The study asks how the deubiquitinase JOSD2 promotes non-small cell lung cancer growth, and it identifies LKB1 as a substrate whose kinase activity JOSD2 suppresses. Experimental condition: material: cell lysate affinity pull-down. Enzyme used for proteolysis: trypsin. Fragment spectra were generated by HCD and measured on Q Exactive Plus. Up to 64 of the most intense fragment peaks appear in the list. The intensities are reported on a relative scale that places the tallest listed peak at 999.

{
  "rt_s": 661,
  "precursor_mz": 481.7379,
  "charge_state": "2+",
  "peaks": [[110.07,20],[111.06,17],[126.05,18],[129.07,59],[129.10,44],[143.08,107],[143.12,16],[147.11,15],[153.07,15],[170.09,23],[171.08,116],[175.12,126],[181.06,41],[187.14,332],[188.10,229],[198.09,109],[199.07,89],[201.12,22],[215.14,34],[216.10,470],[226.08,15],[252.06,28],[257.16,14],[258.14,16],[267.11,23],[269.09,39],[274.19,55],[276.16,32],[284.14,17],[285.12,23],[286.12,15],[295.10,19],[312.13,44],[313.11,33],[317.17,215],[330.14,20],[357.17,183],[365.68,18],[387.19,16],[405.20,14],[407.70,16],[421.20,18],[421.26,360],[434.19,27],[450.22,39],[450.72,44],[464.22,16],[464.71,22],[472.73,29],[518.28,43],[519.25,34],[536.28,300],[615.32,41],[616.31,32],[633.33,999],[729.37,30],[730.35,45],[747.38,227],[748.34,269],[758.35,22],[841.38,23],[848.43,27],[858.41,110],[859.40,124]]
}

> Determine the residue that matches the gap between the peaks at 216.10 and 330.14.
Here the gap is 114.04, a match for asparagine (N) with its residue mass of 114.04.

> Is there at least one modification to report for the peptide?
Yes. Reportable: deamidation on N5.

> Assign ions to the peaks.
y1 at 175.12, a2 at 188.10, b2-H2O at 198.09, b2-NH3 at 199.07, b2 at 216.10, y2-NH3 at 257.16, y2 at 274.19, b3-H2O at 312.13, b3-NH3 at 313.11, y5²⁺ at 317.17, b3 at 330.14, y6-NH3²⁺ at 365.68, y3 at 421.26, precursor-H2O²⁺ at 472.73, y4-NH3 at 519.25, y4 at 536.28, y5-NH3 at 616.31, y5 at 633.33, y6-NH3 at 730.35, y6 at 747.38, y7 at 848.43

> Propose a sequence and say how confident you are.
NTNPN(deam)FVR
ID confidence: 99%
Other candidates: none

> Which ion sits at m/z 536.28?
It is y4 at m/z 536.28: the last 4 residues (NFVR), charge 1+.

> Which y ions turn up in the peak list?
y1, y2, y3, y4, y5, y6 and y7.